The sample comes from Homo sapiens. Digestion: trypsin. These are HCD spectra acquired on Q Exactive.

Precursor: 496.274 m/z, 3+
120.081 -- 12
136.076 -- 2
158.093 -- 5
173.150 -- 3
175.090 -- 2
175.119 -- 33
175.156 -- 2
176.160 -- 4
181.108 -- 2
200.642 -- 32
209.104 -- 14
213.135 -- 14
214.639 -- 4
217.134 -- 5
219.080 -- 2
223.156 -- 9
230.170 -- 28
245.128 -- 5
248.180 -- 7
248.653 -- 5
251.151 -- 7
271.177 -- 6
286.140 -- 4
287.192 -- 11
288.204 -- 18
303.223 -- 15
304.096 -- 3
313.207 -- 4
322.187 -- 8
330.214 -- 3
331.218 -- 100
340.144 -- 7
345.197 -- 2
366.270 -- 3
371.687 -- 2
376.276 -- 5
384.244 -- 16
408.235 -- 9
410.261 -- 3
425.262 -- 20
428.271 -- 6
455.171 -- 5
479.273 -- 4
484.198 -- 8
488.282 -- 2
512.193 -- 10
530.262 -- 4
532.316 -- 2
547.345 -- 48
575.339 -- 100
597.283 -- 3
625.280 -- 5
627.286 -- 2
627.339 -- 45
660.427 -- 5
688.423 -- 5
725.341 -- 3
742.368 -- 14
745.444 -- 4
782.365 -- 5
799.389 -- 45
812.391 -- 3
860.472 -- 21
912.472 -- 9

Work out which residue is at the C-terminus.
It is arginine (R).

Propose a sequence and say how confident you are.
{"(tmt)-TPFLGDMAHIR": "confident, 99%"}

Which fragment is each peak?
175.12 is y1+, 288.20 is y2+, 425.26 is y3+, 213.14 is y3++, 248.65 is y4++, 627.34 is y5+, 742.37 is y6+, 371.69 is y6++, 799.39 is y7+, 912.47 is y8+, 331.22 is b1+, 428.27 is b2+, 575.34 is b3+, 688.42 is b4+, 745.44 is b5+, 860.47 is b6+, 158.09 is y1-NH3+, 271.18 is y2-NH3+, 408.24 is y3-NH3+, 479.27 is y4-NH3+, 725.34 is y6-NH3+, 782.37 is y7-NH3+, 410.26 is b2-H2O+, 303.22 is a1+, 547.35 is a3+, 660.43 is a4+, 181.11 is internal AH-CO, 209.10 is internal AH, 217.13 is internal PF-CO, 223.16 is internal HI-CO, 245.13 is internal PF, 251.15 is internal HI, 286.14 is internal LGD, 304.10 is internal GDM, 322.19 is internal AHI, 340.14 is internal MAH, 455.17 is internal DMAH, 530.26 is internal PFLGD, 120.08 is F immonium, 230.17 is tag ion

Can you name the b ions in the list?
b1, b2, b3, b4, b5 and b6.

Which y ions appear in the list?
y1, y2, y3, y4, y5, y6, y7 and y8.